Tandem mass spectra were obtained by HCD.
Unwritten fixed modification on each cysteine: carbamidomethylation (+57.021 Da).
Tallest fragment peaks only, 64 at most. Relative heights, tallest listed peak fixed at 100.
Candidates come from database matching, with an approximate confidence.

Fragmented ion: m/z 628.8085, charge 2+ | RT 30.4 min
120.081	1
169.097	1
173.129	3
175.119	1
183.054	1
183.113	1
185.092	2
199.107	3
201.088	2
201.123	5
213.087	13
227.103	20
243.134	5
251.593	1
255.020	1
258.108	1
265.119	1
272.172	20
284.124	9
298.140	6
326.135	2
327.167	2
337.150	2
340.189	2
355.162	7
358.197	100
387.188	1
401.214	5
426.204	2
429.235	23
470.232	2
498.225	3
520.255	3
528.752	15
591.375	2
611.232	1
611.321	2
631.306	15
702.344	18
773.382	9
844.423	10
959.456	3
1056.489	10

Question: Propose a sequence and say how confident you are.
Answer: ISPDAAATEEPR
Chance of being right: 99%

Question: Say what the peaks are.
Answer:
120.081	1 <n/a>
169.097	1 <n/a>
173.129	3 <a2>
175.119	1 <y1>
183.054	1 <n/a>
183.113	1 <b2-H2O>
185.092	2 <n/a>
199.107	3 <n/a>
201.088	2 <n/a>
201.123	5 <b2>
213.087	13 <n/a>
227.103	20 <n/a>
243.134	5 <n/a>
251.593	1 <n/a>
255.020	1 <n/a>
258.108	1 <internal DAA>
265.119	1 <n/a>
272.172	20 <y2>
284.124	9 <internal PDA>
298.140	6 <n/a>
326.135	2 <n/a>
327.167	2 <n/a>
337.150	2 <n/a>
340.189	2 <n/a>
355.162	7 <internal PDAA>
358.197	100 <n/a>
387.188	1 <y7^2+>
401.214	5 <y3>
426.204	2 <n/a>
429.235	23 <n/a>
470.232	2 <n/a>
498.225	3 <n/a>
520.255	3 <n/a>
528.752	15 <y10^2+>
591.375	2 <n/a>
611.232	1 <n/a>
611.321	2 <n/a>
631.306	15 <y5>
702.344	18 <y6>
773.382	9 <y7>
844.423	10 <y8>
959.456	3 <y9>
1056.489	10 <y10>

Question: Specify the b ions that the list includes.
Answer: b2.